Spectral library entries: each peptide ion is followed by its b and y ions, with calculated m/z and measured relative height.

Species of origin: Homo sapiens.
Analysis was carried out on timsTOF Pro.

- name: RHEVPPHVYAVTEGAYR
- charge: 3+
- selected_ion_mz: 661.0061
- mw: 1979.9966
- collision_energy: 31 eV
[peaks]
m/z 261.643: 48.3 = b4++
m/z 310.169: 52.1 = b5++
m/z 338.182: 23.3 = y2
m/z 358.696: 44.6 = b6++
m/z 423.210: 42.9 = b3
m/z 427.225: 40.4 = b7++
m/z 466.241: 30.4 = y4
m/z 476.759: 89.6 = b8++
m/z 522.278: 67.1 = b4
m/z 558.291: 100.0 = b9++
m/z 593.809: 37.1 = b10++
m/z 595.283: 35.8 = y5
m/z 619.331: 38.3 = b5
m/z 643.344: 40.4 = b11++
m/z 696.331: 62.5 = y6
m/z 716.384: 43.3 = b6
m/z 730.370: 50.0 = y13++
m/z 786.900: 55.0 = b14++
m/z 795.400: 19.6 = y7
m/z 853.443: 26.7 = b7
m/z 866.437: 34.2 = y8
m/z 952.511: 17.9 = b8
m/z 1029.500: 34.2 = y9
m/z 1128.568: 27.1 = y10
m/z 1186.612: 31.7 = b10
m/z 1362.680: 25.4 = y12
$$$$

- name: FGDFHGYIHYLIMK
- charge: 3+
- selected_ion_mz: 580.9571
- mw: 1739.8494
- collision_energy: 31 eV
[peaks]
m/z 537.743: 100.0 = b9++
m/z 604.251: 46.2 = b5
m/z 619.275: 55.4 = b10++
m/z 637.839: 66.3 = y10++
m/z 667.385: 34.8 = y5
m/z 675.817: 59.2 = b11++
m/z 768.887: 63.6 = y12++
m/z 797.879: 26.6 = b13++
m/z 824.336: 26.6 = b7
m/z 917.528: 27.2 = y7
m/z 937.420: 23.9 = b8
m/z 1080.591: 33.7 = y8
m/z 1137.613: 22.3 = y9
$$$$

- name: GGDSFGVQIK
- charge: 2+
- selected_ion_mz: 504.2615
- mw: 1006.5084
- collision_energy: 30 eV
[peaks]
m/z 230.077: 100.0 = b3
m/z 388.255: 46.3 = y3
m/z 464.178: 65.9 = b5
m/z 487.324: 40.8 = y4
m/z 544.345: 87.2 = y5
m/z 691.414: 93.3 = y6
m/z 748.326: 46.3 = b8
m/z 778.446: 54.2 = y7
m/z 893.473: 54.9 = y8
$$$$

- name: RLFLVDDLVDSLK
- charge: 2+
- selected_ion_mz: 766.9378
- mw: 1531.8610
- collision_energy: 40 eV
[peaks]
m/z 270.192: 94.3 = b2
m/z 347.229: 43.4 = y3
m/z 462.256: 64.2 = y4
m/z 530.345: 100.0 = b4
m/z 561.324: 55.3 = y5
m/z 629.413: 23.3 = b5
m/z 674.408: 30.8 = y6
m/z 744.440: 26.4 = b6
m/z 789.435: 68.6 = y7
m/z 859.467: 45.3 = b7
m/z 904.462: 47.2 = y8
m/z 972.551: 44.7 = b8
m/z 1071.620: 43.4 = b9
m/z 1186.647: 16.4 = b10
m/z 1376.767: 17.6 = y12
m/z 1386.763: 35.2 = b12
$$$$

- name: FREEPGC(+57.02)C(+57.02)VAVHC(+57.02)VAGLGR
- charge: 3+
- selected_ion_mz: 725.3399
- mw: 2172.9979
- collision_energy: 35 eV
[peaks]
m/z 232.140: 90.2 = y2
m/z 435.224: 64.2 = y8++
m/z 484.758: 79.7 = y9++
m/z 572.352: 57.7 = y6
m/z 649.826: 65.0 = y12++
m/z 716.336: 100.0 = b6
m/z 732.382: 99.2 = y7
m/z 869.441: 63.4 = y8
m/z 876.367: 64.2 = b7
m/z 968.509: 43.9 = y9
m/z 1039.547: 44.7 = y10
m/z 1206.503: 15.4 = b10
m/z 1305.571: 46.3 = b11
$$$$

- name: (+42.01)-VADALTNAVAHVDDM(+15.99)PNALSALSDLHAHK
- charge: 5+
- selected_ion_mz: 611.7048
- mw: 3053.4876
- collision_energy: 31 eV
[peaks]
m/z 284.172: 57.6 = y2
m/z 460.751: 100.0 = y8++
m/z 539.786: 76.5 = y10++
m/z 596.328: 35.6 = y11++
m/z 605.352: 68.2 = y5
m/z 688.868: 54.5 = y13++
m/z 720.379: 70.5 = y6
m/z 807.411: 48.5 = y7
m/z 868.425: 77.3 = y16++
m/z 920.495: 53.0 = y8
m/z 975.473: 72.0 = y18++
m/z 991.532: 50.8 = y9
m/z 1032.489: 47.7 = b20++
m/z 1078.564: 32.6 = y10
$$$$

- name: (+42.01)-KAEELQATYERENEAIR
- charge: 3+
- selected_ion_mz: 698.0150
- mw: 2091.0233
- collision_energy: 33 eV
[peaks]
m/z 371.193: 13.8 = b3
m/z 500.235: 76.9 = b4
m/z 613.319: 27.6 = b5
m/z 731.368: 53.7 = y6
m/z 740.363: 44.3 = y12++
m/z 796.905: 32.0 = y13++
m/z 861.426: 100.0 = y14++
m/z 959.463: 26.1 = b16++
$$$$